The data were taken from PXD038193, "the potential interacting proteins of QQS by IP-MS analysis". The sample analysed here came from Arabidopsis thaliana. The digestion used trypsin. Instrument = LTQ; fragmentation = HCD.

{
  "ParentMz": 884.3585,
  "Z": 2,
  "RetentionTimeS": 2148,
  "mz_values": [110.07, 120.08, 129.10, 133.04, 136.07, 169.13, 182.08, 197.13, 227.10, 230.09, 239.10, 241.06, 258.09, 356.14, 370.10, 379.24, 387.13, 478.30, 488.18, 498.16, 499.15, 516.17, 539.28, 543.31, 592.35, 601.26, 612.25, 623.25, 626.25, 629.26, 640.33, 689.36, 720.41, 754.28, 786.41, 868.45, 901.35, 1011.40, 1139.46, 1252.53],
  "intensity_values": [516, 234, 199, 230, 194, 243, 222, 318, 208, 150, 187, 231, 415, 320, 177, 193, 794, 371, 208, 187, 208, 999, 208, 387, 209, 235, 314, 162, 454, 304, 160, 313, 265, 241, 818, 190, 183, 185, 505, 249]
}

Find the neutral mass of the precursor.
The value is 1766.702 Da, the product of (m/z − 1.00728) and 2.

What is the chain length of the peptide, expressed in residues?
16 residues.

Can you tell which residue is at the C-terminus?
That is tyrosine (Y).

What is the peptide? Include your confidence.
C(cam)PEEIGAGDQGHMFGY (99%)

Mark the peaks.
182.08 y1, 239.10 y2, 1011.40 y9, 1139.46 y11, 1252.53 y12, 258.09 b2, 387.13 b3, 516.17 b4, 629.26 b5, 626.25 b12^2, 498.16 b4-H2O, 133.04 a1, 230.09 a2, 488.18 a4, 601.26 a5, 227.10 internal PE, 356.14 internal PEE, 110.07 imm. H, 120.08 imm. F, 136.07 imm. Y

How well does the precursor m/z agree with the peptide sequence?
Error in ppm: -0.2 (calculated m/z 884.3587).

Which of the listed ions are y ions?
y1, y2, y9, y11 and y12.